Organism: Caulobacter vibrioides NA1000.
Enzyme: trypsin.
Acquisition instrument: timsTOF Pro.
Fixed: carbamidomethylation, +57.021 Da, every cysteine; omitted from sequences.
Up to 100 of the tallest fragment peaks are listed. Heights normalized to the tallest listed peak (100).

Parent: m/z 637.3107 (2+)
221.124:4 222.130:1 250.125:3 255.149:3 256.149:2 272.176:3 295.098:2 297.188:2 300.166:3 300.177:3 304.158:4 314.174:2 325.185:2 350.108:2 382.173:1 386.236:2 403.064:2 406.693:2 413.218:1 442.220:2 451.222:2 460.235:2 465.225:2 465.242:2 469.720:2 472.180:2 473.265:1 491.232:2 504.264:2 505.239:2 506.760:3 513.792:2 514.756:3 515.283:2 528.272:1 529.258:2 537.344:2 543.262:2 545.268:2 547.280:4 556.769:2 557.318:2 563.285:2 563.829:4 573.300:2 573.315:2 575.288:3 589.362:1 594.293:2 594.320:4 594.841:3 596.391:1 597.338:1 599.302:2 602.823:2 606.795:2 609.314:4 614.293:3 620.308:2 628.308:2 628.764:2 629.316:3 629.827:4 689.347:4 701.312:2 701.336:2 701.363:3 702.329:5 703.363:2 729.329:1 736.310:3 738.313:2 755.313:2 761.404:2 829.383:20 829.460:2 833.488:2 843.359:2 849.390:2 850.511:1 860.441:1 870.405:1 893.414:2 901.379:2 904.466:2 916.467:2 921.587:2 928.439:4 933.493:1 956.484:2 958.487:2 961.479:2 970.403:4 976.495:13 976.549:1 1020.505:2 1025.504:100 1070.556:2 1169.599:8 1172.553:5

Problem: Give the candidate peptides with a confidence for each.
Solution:
#1 TFPVQSYFER | very strong

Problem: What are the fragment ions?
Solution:
  221.12 a2
  304.16 y2
  325.19 int. PVQ
  451.22 y3
  573.30 b5
  614.29 y4
  628.31 precursor-H2O^2
  701.34 y5
  829.38 y6
  928.44 y7
  1025.50 y8
  1172.55 y9

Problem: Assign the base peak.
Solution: m/z 1025.504 represents y8, namely the last 8 residues (PVQSYFER), charge 1+.